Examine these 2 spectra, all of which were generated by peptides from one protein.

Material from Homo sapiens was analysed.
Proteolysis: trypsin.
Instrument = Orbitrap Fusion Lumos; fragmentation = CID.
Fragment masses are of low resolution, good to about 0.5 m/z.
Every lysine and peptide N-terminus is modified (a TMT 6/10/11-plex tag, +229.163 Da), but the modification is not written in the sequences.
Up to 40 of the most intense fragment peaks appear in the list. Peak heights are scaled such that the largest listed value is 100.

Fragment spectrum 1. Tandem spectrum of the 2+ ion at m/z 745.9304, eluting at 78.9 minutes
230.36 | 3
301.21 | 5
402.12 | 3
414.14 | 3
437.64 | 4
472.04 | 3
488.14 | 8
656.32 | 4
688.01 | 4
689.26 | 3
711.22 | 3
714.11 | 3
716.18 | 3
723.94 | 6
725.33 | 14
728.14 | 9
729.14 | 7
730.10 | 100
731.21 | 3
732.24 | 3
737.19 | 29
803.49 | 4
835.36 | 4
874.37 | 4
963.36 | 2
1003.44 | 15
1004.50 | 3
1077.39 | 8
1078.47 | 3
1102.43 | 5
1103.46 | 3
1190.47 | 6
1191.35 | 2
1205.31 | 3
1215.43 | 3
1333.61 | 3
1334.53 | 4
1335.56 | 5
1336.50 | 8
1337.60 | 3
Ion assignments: 488.14 -> y4, 835.36 -> y7 +FAE, 963.36 -> y8 +Q, 1077.39 -> y9 +N, 1190.47 -> y10 +I, 301.21 -> b1 +A, 414.14 -> b2 +I, 656.32 -> b4 +NQ, 874.37 -> b6 +FA, 1003.44 -> b7 +E, 1102.43 -> b8 +V, 1215.43 -> b9 +L, 1004.50 -> b7 isotope, 1078.47 -> y9 isotope, 1103.46 -> b8 isotope, 1191.35 -> y10 isotope
Putative IDs: {"AINQFAEVLTR": "99%"}

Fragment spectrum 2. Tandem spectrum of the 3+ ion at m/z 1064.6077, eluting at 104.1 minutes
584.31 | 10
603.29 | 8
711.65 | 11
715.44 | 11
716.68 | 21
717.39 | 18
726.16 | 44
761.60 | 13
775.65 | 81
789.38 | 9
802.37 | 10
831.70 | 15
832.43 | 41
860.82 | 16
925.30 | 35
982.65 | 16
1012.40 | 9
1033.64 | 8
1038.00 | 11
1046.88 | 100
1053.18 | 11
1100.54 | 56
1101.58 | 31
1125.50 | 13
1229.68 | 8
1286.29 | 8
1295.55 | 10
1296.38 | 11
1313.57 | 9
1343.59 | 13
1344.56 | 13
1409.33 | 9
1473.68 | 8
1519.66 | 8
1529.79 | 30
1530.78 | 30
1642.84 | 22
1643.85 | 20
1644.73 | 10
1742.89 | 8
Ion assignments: 603.29 -> y3 +LNK, 789.38 -> y5 +SV, 1100.54 -> y8 +PLT, 1229.68 -> y9 +E, 1343.59 -> y10 +N, 1529.79 -> y12 +GE, 1642.84 -> y13 +I, 584.31 -> b3 +QLI, 715.44 -> b4 +M, 802.37 -> b5 +S, 1012.40 -> b7 +PL, 1125.50 -> b8 +I, 1313.57 -> b10 +TS, 726.16 -> b11 2+ +H, 775.65 -> b12 2+ +V, 832.43 -> b13 2+ +I, 860.82 -> b14 2+ +G, 925.30 -> b15 2+ +E, 1046.88 -> b17 2+ +NE, 1286.29 -> b22-H2O 2+, 1038.00 -> b17-NH3 2+ or b17-H2O 2+, 1101.58 -> y8 isotope, 1344.56 -> y10 isotope, 1530.78 -> y12 isotope, 1643.85 -> y13 isotope
Putative IDs: {"QLIMSPLITSHVIGENEPLTSVLNK": "99%"}

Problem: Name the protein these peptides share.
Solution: Dedicator of cytokinesis protein 5 (DOCK5, Q9H7D0).